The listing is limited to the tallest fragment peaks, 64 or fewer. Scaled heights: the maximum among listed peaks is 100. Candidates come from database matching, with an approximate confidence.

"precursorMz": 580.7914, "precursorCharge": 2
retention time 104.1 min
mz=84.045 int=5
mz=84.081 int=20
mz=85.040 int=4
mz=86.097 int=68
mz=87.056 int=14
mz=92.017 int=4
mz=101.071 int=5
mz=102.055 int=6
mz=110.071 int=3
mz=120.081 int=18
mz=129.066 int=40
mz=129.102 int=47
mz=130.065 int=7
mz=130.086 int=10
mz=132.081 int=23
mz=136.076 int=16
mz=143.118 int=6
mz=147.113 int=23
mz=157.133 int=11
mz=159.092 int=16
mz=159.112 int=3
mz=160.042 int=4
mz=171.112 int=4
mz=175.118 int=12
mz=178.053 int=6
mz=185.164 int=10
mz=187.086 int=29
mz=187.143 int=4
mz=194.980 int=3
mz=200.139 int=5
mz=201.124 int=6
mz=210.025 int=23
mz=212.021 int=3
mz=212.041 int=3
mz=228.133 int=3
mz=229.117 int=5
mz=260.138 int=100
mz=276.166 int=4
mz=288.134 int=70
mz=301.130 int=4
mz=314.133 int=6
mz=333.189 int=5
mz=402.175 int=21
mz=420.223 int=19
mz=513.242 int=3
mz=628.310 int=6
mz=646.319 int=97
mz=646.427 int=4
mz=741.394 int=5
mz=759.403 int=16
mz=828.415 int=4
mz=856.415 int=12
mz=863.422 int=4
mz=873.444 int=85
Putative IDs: {"TWNLPESWK": "99%"}
Share of listed intensity explained: 71%; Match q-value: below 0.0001; From protein: Nitroreductase domain-containing protein (PA2575, Q9I0R1); Protein positions: 161-169; Stretches of unproven order: T1-W2, P5-E6
Annotated peaks:
mz,ion
84.05,immonium E-H2O
84.08,immonium K-NH3
86.10,immonium L/I
87.06,immonium N
102.06,immonium E
129.10,y1-H2O
130.09,y1-NH3
147.11,y1
159.09,immonium W
200.14,int NL-CO
228.13,int NL
260.14,a2
288.13,b2
301.13,int WN
314.13,int PES
333.19,y2
402.18,b3
420.22,y3
628.31,y5-H2O
646.32,y5
741.39,y6-H2O
759.40,y6
856.42,y7-NH3
873.44,y7

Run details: Species sampled: Pseudomonas aeruginosa PAO1. Sample conditions: strain: PAO1; material: cell lysate; medium: iron-starvation medium. Protein digestion was performed with trypsin. Acquisition was done on Q Exactive.